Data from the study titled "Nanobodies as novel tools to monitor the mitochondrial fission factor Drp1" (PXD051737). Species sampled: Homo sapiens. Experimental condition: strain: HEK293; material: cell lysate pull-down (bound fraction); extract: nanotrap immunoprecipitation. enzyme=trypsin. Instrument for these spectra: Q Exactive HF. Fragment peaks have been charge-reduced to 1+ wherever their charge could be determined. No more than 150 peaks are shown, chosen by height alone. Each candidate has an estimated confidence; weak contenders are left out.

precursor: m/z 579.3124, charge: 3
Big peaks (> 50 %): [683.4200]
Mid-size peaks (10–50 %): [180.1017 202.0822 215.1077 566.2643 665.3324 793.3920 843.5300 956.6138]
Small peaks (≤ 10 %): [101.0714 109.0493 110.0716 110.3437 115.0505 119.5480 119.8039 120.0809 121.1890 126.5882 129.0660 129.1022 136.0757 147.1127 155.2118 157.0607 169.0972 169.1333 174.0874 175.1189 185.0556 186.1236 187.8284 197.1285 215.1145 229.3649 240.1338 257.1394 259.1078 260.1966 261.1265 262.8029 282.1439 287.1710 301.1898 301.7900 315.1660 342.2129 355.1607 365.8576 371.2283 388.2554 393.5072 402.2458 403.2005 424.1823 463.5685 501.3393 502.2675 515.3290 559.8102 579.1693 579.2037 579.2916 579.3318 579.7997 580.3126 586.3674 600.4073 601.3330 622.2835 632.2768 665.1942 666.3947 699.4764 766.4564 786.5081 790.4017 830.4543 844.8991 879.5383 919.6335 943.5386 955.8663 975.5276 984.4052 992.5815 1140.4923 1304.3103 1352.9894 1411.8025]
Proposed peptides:
1) LM(ox)AAYVQLM(ox)PALVQR, 99%
Mods: oxidation on M2 and oxidation on M9 | Chemical formula: C77H130N20O21S2 | Explained intensity: 42% | Bonds covered: 11 of 14 | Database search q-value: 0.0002 | From protein: Mitochondrial import inner membrane translocase subunit Tim10 B (TIMM10B, Q9Y5J6) | Measured neutral mass: 1734.915 Da
Fragment assignments: 175.1189 -> y(1) +R | 402.2458 -> y(3) +VQ | 515.3290 -> y(4) +L | 586.3674 -> y(5) +A | 683.4200 -> y(6) +P | 342.2129 -> y(6)^2 | 830.4543 -> y(7) +M(ox) | 943.5386 -> y(8) +L | 261.1265 -> b(2) +LM(ox) | 403.2005 -> b(4) +AA | 566.2643 -> b(5) +Y | 665.3324 -> b(6) +V | 793.3920 -> b(7) +Q | 666.3947 -> y(6)-NH3 | 766.4564 -> y(7)-CH4SO | 879.5383 -> y(8)-CH4SO | 1411.8025 -> y(13)-CH4SO | 197.1285 -> b(2)-CH4SO | 502.2675 -> b(5)-CH4SO | 601.3330 -> b(6)-CH4SO | 101.0714 -> immonium Q | 136.0757 -> immonium Y